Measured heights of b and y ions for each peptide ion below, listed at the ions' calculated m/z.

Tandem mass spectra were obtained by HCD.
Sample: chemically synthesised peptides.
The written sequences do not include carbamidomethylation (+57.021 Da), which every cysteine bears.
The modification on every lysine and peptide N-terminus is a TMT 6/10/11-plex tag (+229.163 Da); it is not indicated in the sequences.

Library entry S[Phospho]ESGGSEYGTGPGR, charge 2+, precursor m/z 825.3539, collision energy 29
175.119=33%(y1) 329.193=37%(y3) 386.215=41%(y4) 397.169=72%(b1) 487.262=19%(y5) 526.211=32%(b2) 544.284=48%(y6) 613.243=15%(b3)
670.265=14%(b4) 707.347=100%(y7) 727.286=9%(b5) 836.390=16%(y8) 923.422=22%(y9) 943.361=39%(b7) 980.443=30%(y10) 1037.465=53%(y11)
1106.424=33%(b8) 1124.497=76%(y12) 1163.446=10%(b9) 1253.539=48%(y13)

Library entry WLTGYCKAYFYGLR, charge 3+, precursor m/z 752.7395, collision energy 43
175.119=100%(y1) 288.203=7%(y2) 345.224=14%(y3) 416.250=89%(b1) 508.288=13%(y4) 529.334=31%(b2) 630.381=15%(b3) 655.356=11%(y5)
684.381=20%(b7++) 687.403=20%(b4) 703.876=3%(y9++) 719.899=31%(b8++) 801.431=16%(b9++) 813.919=4%(y11++) 818.420=11%(y6) 850.466=10%(b5)
864.443=6%(y12++) 874.965=5%(b10++) 889.457=17%(y7) 920.984=9%(y13++) 1010.497=6%(b6) 1246.715=2%(y8) 1406.745=3%(y9)

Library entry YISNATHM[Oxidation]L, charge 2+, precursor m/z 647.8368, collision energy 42
279.137=16%(y2) 393.234=64%(b1) 416.196=10%(y3) 506.318=51%(b2) 508.772=7%(b7++) 593.350=38%(b3) 707.393=100%(b4) 778.430=99%(b5)
879.477=83%(b6)

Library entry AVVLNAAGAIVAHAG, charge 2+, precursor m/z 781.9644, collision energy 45
284.135=26%(y3) 301.207=49%(b1) 355.172=4%(y4) 400.276=74%(b2) 499.344=100%(b3) 612.428=55%(b4) 726.471=66%(b5) 797.508=34%(b6)
868.545=12%(b7) 925.567=35%(b8) 996.604=27%(b9)

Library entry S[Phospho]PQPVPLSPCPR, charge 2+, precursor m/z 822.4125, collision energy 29
175.119=4%(y1) 272.172=9%(y2) 397.169=100%(b1) 413.716=3%(y7++) 432.202=2%(y3) 511.776=2%(y9++) 529.255=15%(y4) 616.287=12%(y5)
622.280=23%(b3) 624.332=4%(y11++) 818.401=23%(b5) 826.424=49%(y7) 925.492=2%(y8) 1022.545=53%(y9) 1028.538=4%(b7) 1115.570=2%(b8)
1150.604=5%(y10) 1247.656=99%(y11)

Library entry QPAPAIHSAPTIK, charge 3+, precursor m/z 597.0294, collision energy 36
344.234=5%(y4++) 358.229=27%(b1) 376.276=26%(y1) 455.282=2%(b2) 472.779=29%(b7++) 489.360=15%(y2) 491.798=9%(y7++) 516.295=24%(b8++)
526.319=20%(b3) 551.814=5%(b9++) 590.407=11%(y3) 623.371=2%(b4) 632.385=2%(y10++) 687.460=100%(y4) 694.409=54%(b5) 716.430=4%(y12++)
758.497=24%(y5) 807.493=76%(b6) 845.529=35%(y6) 982.588=4%(y7) 1031.583=1%(b8)

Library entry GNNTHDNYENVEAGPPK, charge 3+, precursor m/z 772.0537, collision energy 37
237.168=4%(y2++) 285.694=19%(y3++) 287.192=2%(b1) 376.276=45%(y1) 377.196=15%(b5++) 401.235=5%(b2) 434.709=67%(b6++) 473.328=60%(y2)
491.731=100%(b7++) 515.278=16%(b3) 570.381=71%(y3) 573.262=51%(b8++) 616.325=40%(b4) 627.403=92%(y4) 637.784=66%(b9++) 694.805=82%(b10++)
698.440=51%(y5) 744.339=20%(b11++) 753.384=24%(b5) 808.861=8%(b12++) 827.482=40%(y6) 844.379=1%(b13++) 868.411=22%(b6) 926.551=9%(y7)
982.454=14%(b7) 1040.594=7%(y8) 1145.517=5%(b8) 1169.636=3%(y9) 1274.560=4%(b9) 1332.700=1%(y10)

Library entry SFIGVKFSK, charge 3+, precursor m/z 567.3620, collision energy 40
317.202=93%(b1) 376.276=49%(y1) 463.308=64%(y2) 464.271=92%(b2) 484.321=42%(y4++) 533.855=19%(y5++) 545.855=49%(b6++) 562.366=100%(y6++)
577.355=57%(b3) 610.376=78%(y3) 618.908=49%(y7++) 634.376=60%(b4) 662.905=14%(b8++) 692.442=49%(y8++) 733.445=35%(b5) 967.634=22%(y4)
1123.724=10%(y6)

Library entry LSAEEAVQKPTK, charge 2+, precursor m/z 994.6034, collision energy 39
343.254=45%(b1) 376.276=39%(y1) 430.286=42%(b2) 477.323=10%(y2) 501.323=23%(b3) 574.376=100%(y3) 579.884=2%(y6++) 615.403=3%(y7++)
630.366=42%(b4) 679.924=2%(y8++) 707.919=8%(b9++) 759.409=75%(b5) 823.480=2%(y11++) 830.446=74%(b6) 929.514=41%(b7) 931.634=24%(y4)
1057.573=31%(b8) 1059.693=10%(y5) 1158.761=9%(y6) 1229.798=8%(y7) 1358.841=3%(y8) 1414.831=13%(b9) 1487.883=2%(y9) 1558.921=2%(y10)
1645.953=5%(y11)

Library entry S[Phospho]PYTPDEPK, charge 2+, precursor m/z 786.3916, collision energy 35
376.276=16%(y1) 397.169=92%(b1) 407.729=3%(y5++) 458.253=2%(y6++) 473.328=100%(y2) 588.311=1%(y8++) 602.371=42%(y3) 657.285=5%(b3)
717.398=4%(y4) 814.451=66%(y5) 915.498=12%(y6) 970.412=5%(b6) 1078.562=3%(y7) 1099.455=3%(b7) 1175.615=27%(y8)

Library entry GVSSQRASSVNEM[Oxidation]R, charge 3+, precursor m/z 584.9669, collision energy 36
175.119=22%(y1) 287.192=3%(b1) 322.154=15%(y2) 386.260=8%(b2) 422.746=14%(b6++) 458.264=3%(b7++) 473.292=11%(b3) 501.780=3%(b8++)
545.296=10%(b9++) 560.324=12%(b4) 565.240=3%(y4) 594.830=15%(b10++) 651.852=36%(b11++) 664.308=1%(y5) 684.320=1%(y12++) 688.383=8%(b5)
716.373=100%(b12++) 751.340=3%(y6) 789.891=5%(b13++) 838.372=5%(y7) 909.409=5%(y8)